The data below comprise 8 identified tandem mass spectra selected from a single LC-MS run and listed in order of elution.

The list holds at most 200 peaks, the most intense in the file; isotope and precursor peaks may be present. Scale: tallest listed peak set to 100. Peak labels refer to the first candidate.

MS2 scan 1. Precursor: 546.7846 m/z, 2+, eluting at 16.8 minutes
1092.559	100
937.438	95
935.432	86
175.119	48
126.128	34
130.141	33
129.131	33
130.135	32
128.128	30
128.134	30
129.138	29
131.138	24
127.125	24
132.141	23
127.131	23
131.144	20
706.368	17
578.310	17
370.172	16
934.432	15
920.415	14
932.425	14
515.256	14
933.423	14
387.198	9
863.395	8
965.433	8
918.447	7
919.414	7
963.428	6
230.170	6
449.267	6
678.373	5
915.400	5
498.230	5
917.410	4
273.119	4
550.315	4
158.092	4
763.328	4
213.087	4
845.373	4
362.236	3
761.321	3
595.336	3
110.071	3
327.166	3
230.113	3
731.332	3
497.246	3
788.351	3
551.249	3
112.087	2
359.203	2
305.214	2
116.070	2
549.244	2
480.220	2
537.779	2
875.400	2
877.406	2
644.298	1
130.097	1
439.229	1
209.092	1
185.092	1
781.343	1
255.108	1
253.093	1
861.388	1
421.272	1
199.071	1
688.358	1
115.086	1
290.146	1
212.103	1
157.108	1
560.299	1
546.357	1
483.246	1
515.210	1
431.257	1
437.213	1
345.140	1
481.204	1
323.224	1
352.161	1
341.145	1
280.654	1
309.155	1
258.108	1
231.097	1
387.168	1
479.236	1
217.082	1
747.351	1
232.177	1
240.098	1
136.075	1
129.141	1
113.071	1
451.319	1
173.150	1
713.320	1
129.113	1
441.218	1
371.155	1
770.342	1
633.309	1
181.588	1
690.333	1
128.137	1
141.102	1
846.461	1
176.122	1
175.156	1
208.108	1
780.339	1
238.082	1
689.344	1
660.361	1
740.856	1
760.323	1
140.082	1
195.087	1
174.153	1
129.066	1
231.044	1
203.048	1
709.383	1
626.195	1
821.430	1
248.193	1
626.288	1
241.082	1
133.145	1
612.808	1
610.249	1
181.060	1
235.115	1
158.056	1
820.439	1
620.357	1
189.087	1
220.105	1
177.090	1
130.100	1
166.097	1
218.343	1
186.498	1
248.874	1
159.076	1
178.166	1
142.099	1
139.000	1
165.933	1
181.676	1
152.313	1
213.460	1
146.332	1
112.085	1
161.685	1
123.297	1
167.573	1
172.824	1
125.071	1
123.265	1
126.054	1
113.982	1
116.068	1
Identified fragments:
175.119  y1
290.146  y2
387.198  y3
515.256  y4
644.298  y5
731.332  y6
362.236  b1
449.267  b2
578.310  b3
706.368  b4
918.447  b6
157.108  y1-H2O
158.092  y1-NH3
273.119  y2-NH3
370.172  y3-NH3
497.246  y4-H2O
498.230  y4-NH3
626.288  y5-H2O
713.320  y6-H2O
431.257  b2-H2O
560.299  b3-H2O
688.358  b4-H2O
689.344  b4-NH3
421.272  a2
550.315  a3
678.373  a4
537.779  precursor-H2O^2
1092.559  precursor
341.145  int. QPD
345.140  int. SEQ
112.087  immonium R-NH3
129.113  immonium R
305.214  cleaved tag
126.128  reporter ion
127.125  reporter ion
127.131  reporter ion
128.128  reporter ion
128.134  reporter ion
128.137  reporter ion
129.131  reporter ion
129.138  reporter ion
129.141  reporter ion
130.135  reporter ion
130.141  reporter ion
131.138  reporter ion
131.144  reporter ion
132.141  reporter ion
133.145  reporter ion
176.122  y1 M+1
Matches:
  [TMTpro]-GSEQPDR: 99%
Bond coverage: 6 of 6
Order not shown by the fragments: none

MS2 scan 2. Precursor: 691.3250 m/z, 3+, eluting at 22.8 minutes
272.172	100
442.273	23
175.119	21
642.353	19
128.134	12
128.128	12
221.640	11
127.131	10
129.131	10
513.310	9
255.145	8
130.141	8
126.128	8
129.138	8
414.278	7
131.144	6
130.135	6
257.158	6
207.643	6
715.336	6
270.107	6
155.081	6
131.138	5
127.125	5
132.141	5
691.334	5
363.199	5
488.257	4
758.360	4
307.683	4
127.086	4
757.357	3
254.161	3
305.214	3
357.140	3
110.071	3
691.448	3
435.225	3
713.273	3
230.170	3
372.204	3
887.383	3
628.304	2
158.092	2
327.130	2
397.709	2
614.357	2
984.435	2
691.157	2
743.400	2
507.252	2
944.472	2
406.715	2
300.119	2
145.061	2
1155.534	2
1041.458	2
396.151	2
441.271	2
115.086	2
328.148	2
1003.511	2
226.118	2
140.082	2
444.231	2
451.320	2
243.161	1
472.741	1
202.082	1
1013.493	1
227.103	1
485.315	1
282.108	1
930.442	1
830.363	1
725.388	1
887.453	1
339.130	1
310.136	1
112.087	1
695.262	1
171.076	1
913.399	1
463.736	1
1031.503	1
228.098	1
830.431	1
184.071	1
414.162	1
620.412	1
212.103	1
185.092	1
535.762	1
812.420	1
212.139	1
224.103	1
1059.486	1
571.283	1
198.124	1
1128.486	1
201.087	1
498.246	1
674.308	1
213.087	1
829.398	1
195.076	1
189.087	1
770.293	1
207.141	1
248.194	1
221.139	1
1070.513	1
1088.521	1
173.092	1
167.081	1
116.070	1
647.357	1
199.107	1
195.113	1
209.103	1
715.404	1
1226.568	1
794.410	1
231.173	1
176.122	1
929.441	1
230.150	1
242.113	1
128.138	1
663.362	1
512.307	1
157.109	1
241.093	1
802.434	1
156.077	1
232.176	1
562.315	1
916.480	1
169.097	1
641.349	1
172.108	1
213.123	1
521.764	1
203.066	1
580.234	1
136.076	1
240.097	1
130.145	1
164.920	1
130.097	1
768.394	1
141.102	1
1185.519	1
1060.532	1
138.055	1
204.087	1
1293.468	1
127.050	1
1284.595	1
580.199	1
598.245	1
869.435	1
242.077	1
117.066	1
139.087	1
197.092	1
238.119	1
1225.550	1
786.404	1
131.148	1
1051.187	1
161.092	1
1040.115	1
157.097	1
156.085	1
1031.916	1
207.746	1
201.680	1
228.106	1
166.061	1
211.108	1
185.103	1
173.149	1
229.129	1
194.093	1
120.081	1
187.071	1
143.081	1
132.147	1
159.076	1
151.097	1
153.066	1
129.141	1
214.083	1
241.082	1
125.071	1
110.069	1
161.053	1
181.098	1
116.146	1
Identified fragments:
175.119  y1
272.172  y2
571.283  y5
628.304  y6
715.336  y7
830.363  y8
887.383  y9
984.435  y10
1041.458  y11
1128.486  y12
1185.519  y13
442.273  b1
221.640  b1^2
513.310  b2
257.158  b2^2
642.353  b3
743.400  b4
372.204  b4^2
830.431  b5
887.453  b6
444.231  b6^2
944.472  b7
472.741  b7^2
1031.503  b8
1088.521  b9
157.109  y1-H2O
158.092  y1-NH3
254.161  y2-H2O
255.145  y2-NH3
725.388  b4-H2O
363.199  b4-H2O^2
812.420  b5-H2O
406.715  b5-H2O^2
869.435  b6-H2O
435.225  b6-H2O^2
463.736  b7-H2O^2
1013.493  b8-H2O
507.252  b8-H2O^2
1070.513  b9-H2O
535.762  b9-H2O^2
414.278  a1
485.315  a2
614.357  a3
715.404  a4
802.434  a5
916.480  a7
1003.511  a8
1060.532  a9
117.066  int. SG-CO
127.050  int. SG-H2O
127.086  int. GP-CO
145.061  int. SG
155.081  int. GP
157.097  int. PS-CO
161.092  int. TS-CO
167.081  int. PS-H2O
171.076  int. TS-H2O
173.092  int. AE-CO
184.071  int. SGG-H2O
185.092  int. PS
189.087  int. TS
201.087  int. AE
202.082  int. SGG
203.066  int. DS
212.103  int. GPG
213.087  int. DP
224.103  int. SGP-H2O
242.113  int. SGP
270.107  int. PGD
282.108  int. PSD-H2O
300.119  int. PSD
327.130  int. GPGD
357.140  int. PGDS
414.162  int. PGDSG
110.071  immonium H
112.087  immonium R-NH3
305.214  cleaved tag
126.128  reporter ion
127.125  reporter ion
127.131  reporter ion
128.128  reporter ion
128.134  reporter ion
128.138  reporter ion
129.131  reporter ion
129.138  reporter ion
129.141  reporter ion
130.135  reporter ion
130.141  reporter ion
130.145  reporter ion
131.138  reporter ion
131.144  reporter ion
131.148  reporter ion
132.141  reporter ion
132.147  reporter ion
156.085  int. GP M+1
176.122  y1 M+1
Matches:
  [TMTpro]-HAETSGGSGPGDSGPSDPR: 99%
Bond coverage: 16 of 18
Order not shown by the fragments: P15-D17

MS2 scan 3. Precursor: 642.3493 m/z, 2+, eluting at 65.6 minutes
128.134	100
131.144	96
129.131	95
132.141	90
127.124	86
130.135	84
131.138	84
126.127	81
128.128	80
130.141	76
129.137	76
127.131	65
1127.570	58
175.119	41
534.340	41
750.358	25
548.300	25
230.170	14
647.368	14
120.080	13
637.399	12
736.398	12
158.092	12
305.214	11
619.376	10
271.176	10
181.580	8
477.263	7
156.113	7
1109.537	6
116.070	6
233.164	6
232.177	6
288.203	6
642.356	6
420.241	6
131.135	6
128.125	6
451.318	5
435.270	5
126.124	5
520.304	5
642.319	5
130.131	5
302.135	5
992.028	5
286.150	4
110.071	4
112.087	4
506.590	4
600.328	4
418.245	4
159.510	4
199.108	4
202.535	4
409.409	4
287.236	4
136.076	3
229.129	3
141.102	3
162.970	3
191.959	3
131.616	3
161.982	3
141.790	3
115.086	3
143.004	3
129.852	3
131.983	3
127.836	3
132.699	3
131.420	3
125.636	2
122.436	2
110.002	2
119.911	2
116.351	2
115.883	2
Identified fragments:
175.119  y1
288.203  y2
435.270  y3
534.340  y4
736.398  y6
548.300  b2
750.358  b4
158.092  y1-NH3
271.176  y2-NH3
418.245  y3-NH3
520.304  a2
302.135  int. SDV
112.087  immonium R-NH3
120.080  immonium F
305.214  cleaved tag
126.124  reporter ion
126.127  reporter ion
127.124  reporter ion
127.131  reporter ion
128.125  reporter ion
128.128  reporter ion
128.134  reporter ion
129.131  reporter ion
129.137  reporter ion
130.131  reporter ion
130.135  reporter ion
130.141  reporter ion
131.135  reporter ion
131.138  reporter ion
131.144  reporter ion
132.141  reporter ion
Matches:
  [TMTpro]-NESDVFLR: 98%
Bond coverage: 5 of 7
Order not shown by the fragments: N1-E2, S3-D4

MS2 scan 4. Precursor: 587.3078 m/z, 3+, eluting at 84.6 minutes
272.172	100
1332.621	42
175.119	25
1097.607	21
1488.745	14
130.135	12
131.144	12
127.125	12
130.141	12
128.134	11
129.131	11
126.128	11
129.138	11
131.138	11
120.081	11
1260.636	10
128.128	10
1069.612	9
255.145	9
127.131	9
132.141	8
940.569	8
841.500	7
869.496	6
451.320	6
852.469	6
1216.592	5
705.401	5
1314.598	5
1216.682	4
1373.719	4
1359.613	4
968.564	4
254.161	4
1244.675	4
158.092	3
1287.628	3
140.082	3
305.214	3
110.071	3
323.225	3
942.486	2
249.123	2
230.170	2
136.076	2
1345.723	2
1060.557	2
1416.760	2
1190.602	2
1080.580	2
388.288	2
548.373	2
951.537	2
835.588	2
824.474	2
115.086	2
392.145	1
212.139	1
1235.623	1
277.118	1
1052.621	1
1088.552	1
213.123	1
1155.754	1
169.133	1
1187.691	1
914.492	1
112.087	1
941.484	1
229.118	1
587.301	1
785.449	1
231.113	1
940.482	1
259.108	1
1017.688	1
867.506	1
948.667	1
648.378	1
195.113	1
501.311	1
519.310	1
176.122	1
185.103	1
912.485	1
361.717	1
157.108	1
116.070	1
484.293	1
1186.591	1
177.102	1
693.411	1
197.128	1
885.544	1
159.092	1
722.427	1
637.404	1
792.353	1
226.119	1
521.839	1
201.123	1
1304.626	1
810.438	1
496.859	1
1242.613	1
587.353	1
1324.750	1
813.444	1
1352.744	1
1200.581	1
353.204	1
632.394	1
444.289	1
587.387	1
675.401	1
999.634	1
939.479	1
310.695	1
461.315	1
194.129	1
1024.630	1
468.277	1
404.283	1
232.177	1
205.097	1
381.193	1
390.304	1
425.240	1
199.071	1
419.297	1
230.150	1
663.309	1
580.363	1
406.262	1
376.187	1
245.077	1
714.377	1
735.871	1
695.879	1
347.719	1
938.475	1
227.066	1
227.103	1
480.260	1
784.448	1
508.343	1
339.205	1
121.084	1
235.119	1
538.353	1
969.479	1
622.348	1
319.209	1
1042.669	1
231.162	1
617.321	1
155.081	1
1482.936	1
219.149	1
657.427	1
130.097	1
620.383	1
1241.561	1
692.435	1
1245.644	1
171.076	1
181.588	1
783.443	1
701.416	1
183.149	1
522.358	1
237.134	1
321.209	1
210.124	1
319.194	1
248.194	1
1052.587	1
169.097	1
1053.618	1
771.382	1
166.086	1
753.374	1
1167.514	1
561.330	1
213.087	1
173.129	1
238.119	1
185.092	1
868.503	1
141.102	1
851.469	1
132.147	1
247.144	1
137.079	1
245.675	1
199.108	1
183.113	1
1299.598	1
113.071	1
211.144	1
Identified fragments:
175.119  y1
272.172  y2
663.309  y5
792.353  y6
1299.598  y11
461.315  b1
231.162  b1^2
722.427  b4
361.717  b4^2
869.496  b5
968.564  b6
1097.607  b7
1244.675  b8
1373.719  b9
1488.745  b10
157.108  y1-H2O
158.092  y1-NH3
254.161  y2-H2O
255.145  y2-NH3
501.311  b2-NH3
648.378  b3-NH3
705.401  b4-NH3
353.204  b4-NH3^2
852.469  b5-NH3
951.537  b6-NH3
1080.580  b7-NH3
735.871  b10-H2O^2
841.500  a5
940.569  a6
1069.612  a7
1216.682  a8
1345.723  a9
177.102  int. GF-CO
185.092  int. DP-CO
201.123  int. VE-CO
205.097  int. GF
213.087  int. DP
219.149  int. FV-CO
227.066  int. ED-H2O
229.118  int. VE
245.077  int. ED
247.144  int. FV
249.123  int. EF-CO
259.108  int. EF-H2O
277.118  int. EF
376.187  int. FVE
392.145  int. FED
112.087  immonium R-NH3
120.081  immonium F
305.214  cleaved tag
126.128  reporter ion
127.125  reporter ion
127.131  reporter ion
128.128  reporter ion
128.134  reporter ion
129.131  reporter ion
129.138  reporter ion
130.135  reporter ion
130.141  reporter ion
131.138  reporter ion
131.144  reporter ion
132.141  reporter ion
132.147  reporter ion
121.084  immonium F M+1
176.122  y1 M+1
Matches:
  [TMTpro]-RGFGFVEFEDPR: 99%
Bond coverage: 9 of 11
Order not shown by the fragments: G2-G4

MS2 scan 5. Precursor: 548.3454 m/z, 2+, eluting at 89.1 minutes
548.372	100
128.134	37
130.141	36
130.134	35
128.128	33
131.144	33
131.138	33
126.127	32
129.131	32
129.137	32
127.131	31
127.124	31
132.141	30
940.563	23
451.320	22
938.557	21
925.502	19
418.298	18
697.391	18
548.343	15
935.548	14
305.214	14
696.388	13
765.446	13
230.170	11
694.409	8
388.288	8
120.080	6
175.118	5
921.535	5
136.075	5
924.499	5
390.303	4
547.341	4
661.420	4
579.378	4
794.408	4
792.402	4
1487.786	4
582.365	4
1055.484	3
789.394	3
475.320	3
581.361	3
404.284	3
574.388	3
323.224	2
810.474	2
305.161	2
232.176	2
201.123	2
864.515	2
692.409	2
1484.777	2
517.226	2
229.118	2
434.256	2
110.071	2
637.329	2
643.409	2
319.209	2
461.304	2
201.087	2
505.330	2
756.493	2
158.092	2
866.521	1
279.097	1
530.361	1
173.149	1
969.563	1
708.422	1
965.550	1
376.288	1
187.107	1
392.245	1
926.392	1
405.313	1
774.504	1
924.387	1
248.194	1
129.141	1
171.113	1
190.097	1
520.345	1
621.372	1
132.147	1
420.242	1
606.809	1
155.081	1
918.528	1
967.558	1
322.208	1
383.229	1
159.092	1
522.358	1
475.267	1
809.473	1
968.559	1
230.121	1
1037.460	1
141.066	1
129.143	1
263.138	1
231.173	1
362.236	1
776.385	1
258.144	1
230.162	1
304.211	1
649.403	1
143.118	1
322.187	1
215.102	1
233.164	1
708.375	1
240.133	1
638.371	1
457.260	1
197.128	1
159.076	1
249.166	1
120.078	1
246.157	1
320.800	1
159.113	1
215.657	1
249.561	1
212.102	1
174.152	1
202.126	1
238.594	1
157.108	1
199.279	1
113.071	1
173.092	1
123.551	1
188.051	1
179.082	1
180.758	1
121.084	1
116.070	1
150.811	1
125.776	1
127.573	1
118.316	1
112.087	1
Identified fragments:
175.118  y1
322.187  y2
621.372  y5
692.409  y6
404.284  b1
475.320  b2
574.388  b3
661.420  b4
774.504  b5
157.108  y1-H2O
158.092  y1-NH3
305.161  y2-NH3
643.409  b4-H2O
756.493  b5-H2O
376.288  a1
548.343  precursor^2
112.087  immonium R-NH3
120.080  immonium F
305.214  cleaved tag
126.127  reporter ion
127.124  reporter ion
127.131  reporter ion
128.128  reporter ion
128.134  reporter ion
129.131  reporter ion
129.137  reporter ion
129.141  reporter ion
129.143  reporter ion
130.134  reporter ion
130.141  reporter ion
131.138  reporter ion
131.144  reporter ion
132.141  reporter ion
132.147  reporter ion
121.084  immonium F M+1
Matches:
  [TMTpro]-VAVSLFR: 90%
Bond coverage: 6 of 6
Order not shown by the fragments: none

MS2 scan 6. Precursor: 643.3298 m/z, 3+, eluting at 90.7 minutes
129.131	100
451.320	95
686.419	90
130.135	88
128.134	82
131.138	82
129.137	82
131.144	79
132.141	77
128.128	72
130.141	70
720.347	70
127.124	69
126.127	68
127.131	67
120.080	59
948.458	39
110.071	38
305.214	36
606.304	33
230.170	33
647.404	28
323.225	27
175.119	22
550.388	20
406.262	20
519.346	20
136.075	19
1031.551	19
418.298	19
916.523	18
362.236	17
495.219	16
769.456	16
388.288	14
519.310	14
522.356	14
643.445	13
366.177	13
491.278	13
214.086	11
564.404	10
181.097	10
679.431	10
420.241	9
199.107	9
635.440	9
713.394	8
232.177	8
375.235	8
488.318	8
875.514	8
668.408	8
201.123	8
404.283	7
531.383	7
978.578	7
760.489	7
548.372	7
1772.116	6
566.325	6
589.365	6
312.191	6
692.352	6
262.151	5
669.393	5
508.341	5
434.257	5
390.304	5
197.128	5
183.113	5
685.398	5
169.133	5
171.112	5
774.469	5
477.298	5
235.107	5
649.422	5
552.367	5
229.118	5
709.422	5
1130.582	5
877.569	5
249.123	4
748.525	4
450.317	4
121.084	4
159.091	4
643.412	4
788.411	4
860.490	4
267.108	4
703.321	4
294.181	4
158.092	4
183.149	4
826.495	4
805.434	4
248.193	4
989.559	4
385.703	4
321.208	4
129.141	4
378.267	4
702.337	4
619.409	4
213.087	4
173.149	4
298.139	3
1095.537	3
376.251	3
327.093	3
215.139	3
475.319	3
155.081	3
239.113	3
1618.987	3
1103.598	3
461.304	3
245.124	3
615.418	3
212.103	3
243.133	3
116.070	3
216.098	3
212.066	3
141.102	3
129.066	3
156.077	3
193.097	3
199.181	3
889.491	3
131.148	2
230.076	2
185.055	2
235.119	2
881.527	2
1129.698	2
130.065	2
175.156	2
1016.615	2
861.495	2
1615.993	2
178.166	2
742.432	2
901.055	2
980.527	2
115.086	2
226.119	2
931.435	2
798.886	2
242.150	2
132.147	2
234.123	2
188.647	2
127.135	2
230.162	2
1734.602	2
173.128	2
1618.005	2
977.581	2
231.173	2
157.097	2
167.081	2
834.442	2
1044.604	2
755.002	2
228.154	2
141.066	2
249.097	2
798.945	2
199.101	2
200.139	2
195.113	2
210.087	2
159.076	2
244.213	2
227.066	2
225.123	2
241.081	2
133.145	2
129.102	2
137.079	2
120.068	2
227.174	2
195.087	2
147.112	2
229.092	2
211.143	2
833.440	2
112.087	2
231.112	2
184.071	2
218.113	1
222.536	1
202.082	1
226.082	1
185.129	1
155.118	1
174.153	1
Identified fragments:
175.119  y1
262.151  y2
375.235  y3
488.318  y4
589.365  y5
686.419  y6
980.527  y8
362.236  b1
491.278  b2
606.304  b3
720.347  b4
948.458  b6
158.092  y1-NH3
245.124  y2-NH3
668.408  y6-H2O
669.393  y6-NH3
769.456  y7-CH4SO
916.523  y8-CH4SO
1031.551  y9-CH4SO
702.337  b4-H2O
703.321  b4-NH3
931.435  b6-NH3
692.352  a4
294.181  int. PTI-H2O
312.191  int. PTI
112.087  immonium R-NH3
120.080  immonium F
305.214  cleaved tag
126.127  reporter ion
127.124  reporter ion
127.131  reporter ion
127.135  reporter ion
128.128  reporter ion
128.134  reporter ion
129.131  reporter ion
129.137  reporter ion
129.141  reporter ion
130.135  reporter ion
130.141  reporter ion
131.138  reporter ion
131.144  reporter ion
131.148  reporter ion
132.141  reporter ion
132.147  reporter ion
133.145  reporter ion
121.084  immonium F M+1
Matches:
  [TMTpro]-GEDNIDFM[Oxidation]PTILSR: 99%
Bond coverage: 11 of 13
Order not shown by the fragments: I5-D6, F7-M8

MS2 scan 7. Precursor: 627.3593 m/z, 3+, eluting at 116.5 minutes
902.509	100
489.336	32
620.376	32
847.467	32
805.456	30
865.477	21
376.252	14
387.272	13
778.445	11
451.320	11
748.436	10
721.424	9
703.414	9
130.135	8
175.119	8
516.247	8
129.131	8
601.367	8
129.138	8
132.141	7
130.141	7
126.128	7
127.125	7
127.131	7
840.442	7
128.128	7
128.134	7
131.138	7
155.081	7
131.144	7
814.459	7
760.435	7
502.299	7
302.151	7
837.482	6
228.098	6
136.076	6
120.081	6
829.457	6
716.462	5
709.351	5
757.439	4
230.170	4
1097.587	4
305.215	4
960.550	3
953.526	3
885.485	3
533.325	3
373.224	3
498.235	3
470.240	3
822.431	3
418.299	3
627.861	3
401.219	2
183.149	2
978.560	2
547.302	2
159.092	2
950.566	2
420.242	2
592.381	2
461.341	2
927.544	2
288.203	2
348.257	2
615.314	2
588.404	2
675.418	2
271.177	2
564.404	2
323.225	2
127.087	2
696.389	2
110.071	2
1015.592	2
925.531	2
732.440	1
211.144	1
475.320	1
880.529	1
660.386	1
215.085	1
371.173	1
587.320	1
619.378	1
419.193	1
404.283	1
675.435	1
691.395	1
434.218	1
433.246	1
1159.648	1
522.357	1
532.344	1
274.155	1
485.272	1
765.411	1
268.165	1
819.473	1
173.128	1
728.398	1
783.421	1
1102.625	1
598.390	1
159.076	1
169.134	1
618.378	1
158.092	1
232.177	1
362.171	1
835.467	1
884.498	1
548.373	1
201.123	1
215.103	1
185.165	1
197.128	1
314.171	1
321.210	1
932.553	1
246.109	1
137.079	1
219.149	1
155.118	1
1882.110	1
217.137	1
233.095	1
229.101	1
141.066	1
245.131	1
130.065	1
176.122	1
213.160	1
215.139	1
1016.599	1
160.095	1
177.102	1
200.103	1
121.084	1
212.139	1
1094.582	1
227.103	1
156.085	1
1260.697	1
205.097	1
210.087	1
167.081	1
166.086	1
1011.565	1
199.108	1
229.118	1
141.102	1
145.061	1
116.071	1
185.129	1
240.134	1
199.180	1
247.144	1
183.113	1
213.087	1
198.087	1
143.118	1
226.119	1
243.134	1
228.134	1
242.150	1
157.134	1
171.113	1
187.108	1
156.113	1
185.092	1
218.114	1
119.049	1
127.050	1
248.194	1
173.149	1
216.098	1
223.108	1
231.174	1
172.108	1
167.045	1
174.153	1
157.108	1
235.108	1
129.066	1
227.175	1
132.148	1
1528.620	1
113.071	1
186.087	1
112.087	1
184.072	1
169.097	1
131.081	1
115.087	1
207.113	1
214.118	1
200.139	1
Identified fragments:
175.119  y1
288.203  y2
387.272  y3
502.299  y4
601.367  y5
748.436  y6
805.456  y7
902.509  y8
1015.592  y9
1102.625  y10
1159.648  y11
1260.697  y12
376.252  b1
489.336  b2
620.376  b3
721.424  b4
778.445  b5
865.477  b6
978.560  b7
157.108  y1-H2O
158.092  y1-NH3
271.177  y2-NH3
485.272  y4-NH3
884.498  y8-H2O
885.485  y8-NH3
703.414  b4-H2O
760.435  b5-H2O
847.467  b6-H2O
960.550  b7-H2O
348.257  a1
461.341  a2
592.381  a3
837.482  a6
950.566  a7
127.050  int. GS-H2O
127.087  int. PG-CO
131.081  int. TG-CO
141.066  int. TG-H2O
145.061  int. GS
155.081  int. PG
159.076  int. TG
173.128  int. SL-CO
177.102  int. GF-CO
183.113  int. SL-H2O
183.149  int. LP-CO
185.165  int. VI-CO
187.108  int. VD-CO
201.123  int. SL
205.097  int. GF
211.144  int. LP
213.160  int. VI
215.085  int. MT-H2O
215.103  int. VD
217.137  int. LM-CO
219.149  int. FV-CO
228.098  int. TGS-H2O
233.095  int. MT
245.131  int. LM
246.109  int. TGS
247.144  int. FV
268.165  int. LPG
302.151  int. PGF
314.171  int. VDV
362.171  int. FVD
401.219  int. PGFV
419.193  int. GFVD
516.247  int. PGFVD
615.314  int. PGFVDV
112.087  immonium R-NH3
120.081  immonium F
305.215  cleaved tag
126.128  reporter ion
127.125  reporter ion
127.131  reporter ion
128.128  reporter ion
128.134  reporter ion
129.131  reporter ion
129.138  reporter ion
130.135  reporter ion
130.141  reporter ion
131.138  reporter ion
131.144  reporter ion
132.141  reporter ion
132.148  reporter ion
121.084  immonium F M+1
156.085  int. PG M+1
176.122  y1 M+1
229.101  int. TGS-H2O M+1
1016.599  y9 M+1
Matches:
  [TMTpro]-ALMTGSLPGFVDVIR: 99%
Bond coverage: 14 of 14
Order not shown by the fragments: none

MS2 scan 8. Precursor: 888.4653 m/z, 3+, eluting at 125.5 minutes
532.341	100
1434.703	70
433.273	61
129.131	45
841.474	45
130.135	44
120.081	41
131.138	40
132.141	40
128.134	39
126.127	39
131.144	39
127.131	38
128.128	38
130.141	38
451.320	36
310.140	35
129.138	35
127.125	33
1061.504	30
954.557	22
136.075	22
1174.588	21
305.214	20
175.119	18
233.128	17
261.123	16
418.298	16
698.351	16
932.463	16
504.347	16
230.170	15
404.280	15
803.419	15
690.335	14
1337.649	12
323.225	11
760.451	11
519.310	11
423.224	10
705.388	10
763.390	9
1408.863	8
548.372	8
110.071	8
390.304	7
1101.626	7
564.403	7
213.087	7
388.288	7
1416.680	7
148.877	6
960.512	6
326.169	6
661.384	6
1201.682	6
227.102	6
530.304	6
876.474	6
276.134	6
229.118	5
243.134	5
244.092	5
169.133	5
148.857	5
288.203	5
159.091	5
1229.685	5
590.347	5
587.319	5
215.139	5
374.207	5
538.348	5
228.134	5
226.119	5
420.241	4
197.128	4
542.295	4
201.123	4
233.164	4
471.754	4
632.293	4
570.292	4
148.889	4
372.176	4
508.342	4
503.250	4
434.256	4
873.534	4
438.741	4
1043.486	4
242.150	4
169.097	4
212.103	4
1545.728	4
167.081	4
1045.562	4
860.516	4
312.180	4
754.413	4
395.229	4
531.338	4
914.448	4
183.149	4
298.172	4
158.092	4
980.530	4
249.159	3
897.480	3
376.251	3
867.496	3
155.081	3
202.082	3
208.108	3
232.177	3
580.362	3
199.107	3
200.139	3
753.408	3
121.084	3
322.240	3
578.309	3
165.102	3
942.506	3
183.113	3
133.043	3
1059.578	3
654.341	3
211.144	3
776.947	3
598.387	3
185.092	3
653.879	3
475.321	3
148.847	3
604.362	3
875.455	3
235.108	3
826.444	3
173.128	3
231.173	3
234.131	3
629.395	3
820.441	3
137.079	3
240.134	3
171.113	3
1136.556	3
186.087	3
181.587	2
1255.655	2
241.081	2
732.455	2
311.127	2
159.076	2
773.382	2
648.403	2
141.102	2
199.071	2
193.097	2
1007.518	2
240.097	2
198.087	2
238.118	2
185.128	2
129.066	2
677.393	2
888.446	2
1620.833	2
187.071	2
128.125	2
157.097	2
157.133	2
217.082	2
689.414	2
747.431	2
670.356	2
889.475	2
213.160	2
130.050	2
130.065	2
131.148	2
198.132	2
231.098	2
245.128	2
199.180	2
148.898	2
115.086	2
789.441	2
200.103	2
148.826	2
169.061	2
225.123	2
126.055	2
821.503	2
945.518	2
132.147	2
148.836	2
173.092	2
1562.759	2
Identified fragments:
175.119  y1
288.203  y2
530.304  y4
690.335  y5
803.419  y6
932.463  y7
1061.504  y8
1174.588  y9
1337.649  y10
1434.703  y11
1562.759  y12
433.273  b1
532.341  b2
629.395  b3
841.474  b5
954.557  b6
1101.626  b7
1229.685  b8
158.092  y1-NH3
914.448  y7-H2O
1043.486  y8-H2O
1545.728  y12-NH3
504.347  a2
1201.682  a8
169.133  int. VP-CO
185.092  int. PD-CO
197.128  int. VP
200.139  int. NL-CO
201.123  int. DL-CO
213.087  int. PD
215.139  int. IE-CO
225.123  int. IE-H2O
226.119  int. QP
228.134  int. NL
229.118  int. DL
233.128  int. PY-CO
243.134  int. IE
261.123  int. PY
276.134  int. FQ
310.140  int. PPD
326.169  int. PDL
372.176  int. IEE
374.207  int. PYI
423.224  int. PPDL
503.250  int. PYIE
570.292  int. PPDLF
632.293  int. PYIEE
698.351  int. PPDLFQ
120.081  immonium F
133.043  immonium C(cam)
136.075  immonium Y
305.214  cleaved tag
126.127  reporter ion
127.125  reporter ion
127.131  reporter ion
128.125  reporter ion
128.128  reporter ion
128.134  reporter ion
129.131  reporter ion
129.138  reporter ion
130.135  reporter ion
130.141  reporter ion
131.138  reporter ion
131.144  reporter ion
131.148  reporter ion
132.141  reporter ion
132.147  reporter ion
121.084  immonium F M+1
137.079  immonium Y M+1
234.131  int. PY-CO M+1
Matches:
  [TMTpro]-QVPPDLFQPYIEEIC[Carbamidomethyl]QNLR: 99%
Bond coverage: 16 of 18
Order not shown by the fragments: P4-D5, Q16-N17

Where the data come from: The sample was prepared from Mus musculus. Conditions of this sample: material: chondrocytes; extract: total protein (unenriched); fraction: 07. Digested with trypsin. Analysis was carried out on Orbitrap Fusion Lumos.